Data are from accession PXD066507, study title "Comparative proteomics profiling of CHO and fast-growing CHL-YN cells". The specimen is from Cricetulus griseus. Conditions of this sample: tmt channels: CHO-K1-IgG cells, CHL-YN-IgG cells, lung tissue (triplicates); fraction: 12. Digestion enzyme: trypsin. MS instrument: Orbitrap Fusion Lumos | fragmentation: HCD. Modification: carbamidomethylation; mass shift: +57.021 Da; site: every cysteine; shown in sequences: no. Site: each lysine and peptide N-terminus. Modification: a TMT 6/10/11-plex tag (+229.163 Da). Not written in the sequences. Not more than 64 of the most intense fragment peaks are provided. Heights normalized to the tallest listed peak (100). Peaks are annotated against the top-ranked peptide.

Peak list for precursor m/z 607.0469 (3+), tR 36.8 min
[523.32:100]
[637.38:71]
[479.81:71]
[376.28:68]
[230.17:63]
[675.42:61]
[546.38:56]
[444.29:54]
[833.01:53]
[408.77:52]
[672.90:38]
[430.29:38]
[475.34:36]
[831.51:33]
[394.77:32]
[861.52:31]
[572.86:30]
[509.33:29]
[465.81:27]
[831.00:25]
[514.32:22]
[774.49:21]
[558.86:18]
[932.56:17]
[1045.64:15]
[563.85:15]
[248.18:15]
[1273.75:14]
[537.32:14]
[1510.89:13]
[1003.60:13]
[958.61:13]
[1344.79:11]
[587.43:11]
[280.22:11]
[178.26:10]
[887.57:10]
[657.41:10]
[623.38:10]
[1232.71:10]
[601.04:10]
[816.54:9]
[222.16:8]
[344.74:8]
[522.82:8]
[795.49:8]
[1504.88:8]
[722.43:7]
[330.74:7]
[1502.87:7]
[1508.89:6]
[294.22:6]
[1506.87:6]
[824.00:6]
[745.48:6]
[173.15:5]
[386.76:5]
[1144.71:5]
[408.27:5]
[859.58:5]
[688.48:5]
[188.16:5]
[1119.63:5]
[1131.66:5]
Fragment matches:
m/z 376.28: y1+
m/z 475.34: y2+
m/z 546.38: y3+
m/z 675.42: y4+
m/z 774.49: y5+
m/z 861.52: y6+
m/z 932.56: y7+
m/z 1003.60: y8+
m/z 1131.66: y9+
m/z 1232.71: y10+
m/z 587.43: b1+
m/z 294.22: b1++
m/z 688.48: b2+
m/z 344.74: b2++
m/z 816.54: b3+
m/z 408.77: b3++
m/z 887.57: b4+
m/z 444.29: b4++
m/z 958.61: b5+
m/z 479.81: b5++
m/z 1045.64: b6+
m/z 523.32: b6++
m/z 1144.71: b7+
m/z 572.86: b7++
m/z 1273.75: b8+
m/z 637.38: b8++
m/z 1344.79: b9+
m/z 672.90: b9++
m/z 722.43: b10++
m/z 657.41: y4-H2O+
m/z 514.32: b6-H2O++
m/z 563.85: b7-H2O++
m/z 859.58: a4+
m/z 601.04: p-H2O+++
m/z 230.17: tag ion
Suggested sequence: KTQAASVEAVK, probability 99%
PTMs: only the fixed ones; Calculated mass: 1818.1183 Da; Explained intensity: 70%